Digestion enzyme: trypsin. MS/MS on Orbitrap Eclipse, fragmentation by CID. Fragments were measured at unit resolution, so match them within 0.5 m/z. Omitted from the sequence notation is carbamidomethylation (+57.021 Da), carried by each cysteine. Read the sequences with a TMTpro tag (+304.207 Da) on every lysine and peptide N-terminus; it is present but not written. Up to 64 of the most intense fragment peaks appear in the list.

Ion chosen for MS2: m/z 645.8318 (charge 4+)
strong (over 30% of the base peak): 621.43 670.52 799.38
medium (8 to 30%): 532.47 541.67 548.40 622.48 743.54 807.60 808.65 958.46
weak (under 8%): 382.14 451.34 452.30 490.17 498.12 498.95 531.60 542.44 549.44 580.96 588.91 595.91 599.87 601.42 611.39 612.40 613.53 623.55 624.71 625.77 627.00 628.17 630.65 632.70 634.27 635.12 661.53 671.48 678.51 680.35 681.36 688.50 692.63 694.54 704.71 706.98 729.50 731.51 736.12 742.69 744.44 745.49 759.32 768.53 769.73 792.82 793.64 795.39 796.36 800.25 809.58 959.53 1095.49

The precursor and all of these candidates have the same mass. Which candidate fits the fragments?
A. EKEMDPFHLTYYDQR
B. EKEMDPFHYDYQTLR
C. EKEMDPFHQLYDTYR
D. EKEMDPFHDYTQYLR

Final answer: B, EKEMDPFHYDYQTLR.

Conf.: 95%
Peak annotations: 680.35 y5, 795.39 y6, 958.46 y7, 1095.49 y8, 548.40 y8++, 670.52 y10++, 621.43 b5++, 743.54 b7++, 541.67 b8+++, 681.36 y5 13C, 796.36 y6 13C, 959.53 y7 13C